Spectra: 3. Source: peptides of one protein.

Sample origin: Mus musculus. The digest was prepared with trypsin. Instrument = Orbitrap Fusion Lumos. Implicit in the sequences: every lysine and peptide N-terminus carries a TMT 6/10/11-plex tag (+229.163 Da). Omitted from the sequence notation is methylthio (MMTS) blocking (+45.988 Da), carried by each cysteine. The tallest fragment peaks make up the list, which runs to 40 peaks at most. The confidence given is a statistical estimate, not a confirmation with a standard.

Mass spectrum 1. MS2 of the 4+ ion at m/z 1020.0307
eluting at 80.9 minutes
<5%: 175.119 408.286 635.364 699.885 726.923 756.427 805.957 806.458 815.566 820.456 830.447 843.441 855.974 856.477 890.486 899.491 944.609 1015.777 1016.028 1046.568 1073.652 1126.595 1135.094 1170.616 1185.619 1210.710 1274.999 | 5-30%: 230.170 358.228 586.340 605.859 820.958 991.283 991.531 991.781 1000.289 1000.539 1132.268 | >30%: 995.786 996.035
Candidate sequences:
- QIDQEKS[Phospho]ELQASLEEAEASLEHEEGKILR [99%]
Annotated peaks: 175.119 [y1]; 815.566 [y5]; 408.286 [y5^2]; 944.609 [y6]; 1073.652 [y7]; 1210.710 [y8]; 605.859 [y8^2]; 726.923 [y10^2]; 805.957 [y12^2]; 1135.094 [y18^2]; 1170.616 [y19^2]; 358.228 [b1]; 586.340 [b3]; 843.441 [b5]; 635.364 [b7-H3PO4^2]; 699.885 [b8-H3PO4^2]; 756.427 [b9-H3PO4^2]; 820.456 [b10-H3PO4^2]; 855.974 [b11-H3PO4^2]; 899.491 [b12-H3PO4^2]; 1015.777 [prec-NH3^4]; 230.170 [whole tag]; 806.458 [y12^2 M+1]; 820.958 [b10-H3PO4^2 M+1]; 856.477 [b11-H3PO4^2 M+1]; 1016.028 [prec-NH3^4 M+1]

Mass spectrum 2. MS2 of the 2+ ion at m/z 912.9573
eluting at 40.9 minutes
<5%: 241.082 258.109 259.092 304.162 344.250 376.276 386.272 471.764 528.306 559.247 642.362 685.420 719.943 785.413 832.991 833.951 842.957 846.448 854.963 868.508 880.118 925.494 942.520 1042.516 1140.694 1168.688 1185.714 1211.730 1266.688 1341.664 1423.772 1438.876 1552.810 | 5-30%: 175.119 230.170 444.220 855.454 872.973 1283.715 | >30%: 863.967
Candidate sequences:
- RVAEQELLDAS[Phospho]ER [99%]
Annotated peaks: 175.119 [y1]; 304.162 [y2]; 386.272 [b1]; 685.420 [b4]; 942.520 [b6]; 471.764 [b6^2]; 528.306 [b7^2]; 1168.688 [b8]; 1283.715 [b9]; 642.362 [b9^2]; 444.220 [y4-H3PO4]; 559.247 [y5-H3PO4]; 785.413 [y7-H3PO4]; 1042.516 [y9-H3PO4]; 1341.664 [y12-H3PO4]; 925.494 [b6-NH3]; 1266.688 [b9-NH3]; 1423.772 [b11-H3PO4]; 1552.810 [b12-H3PO4]; 1140.694 [a8]; 863.967 [prec-H3PO4^2]; 258.109 [int. EQ]; 230.170 [whole tag]

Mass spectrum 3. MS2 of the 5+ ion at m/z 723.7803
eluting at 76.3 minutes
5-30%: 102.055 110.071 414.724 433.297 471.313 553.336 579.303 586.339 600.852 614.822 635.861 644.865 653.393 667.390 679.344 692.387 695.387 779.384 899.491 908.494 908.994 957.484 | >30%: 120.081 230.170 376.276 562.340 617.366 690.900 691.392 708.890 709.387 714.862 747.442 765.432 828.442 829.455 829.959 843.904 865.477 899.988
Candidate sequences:
- QIDQEKSELQASLEEAEASLEHEEGK [99%]
Annotated peaks: 376.276 [y1]; 433.297 [y2]; 562.340 [y3]; 828.442 [y5]; 414.724 [y5^2]; 957.484 [y6]; 579.303 [y8^2]; 614.822 [y9^2]; 679.344 [y10^2]; 714.862 [y11^2]; 779.384 [y12^2]; 843.904 [y13^2]; 471.313 [b2]; 586.339 [b3]; 600.852 [b6^2]; 708.890 [b8^2]; 765.432 [b9^2]; 829.455 [b10^2]; 908.494 [b12^2]; 635.861 [b7-NH3^2]; 899.491 [b12-H2O^2]; 899.988 [b12-NH3^2]; 102.055 [imm(E)]; 110.071 [imm(H)]; 230.170 [whole tag]; 829.959 [b10^2 M+1]; 908.994 [b12^2 M+1]

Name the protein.
Myosin-4 (Myh4, Q5SX39).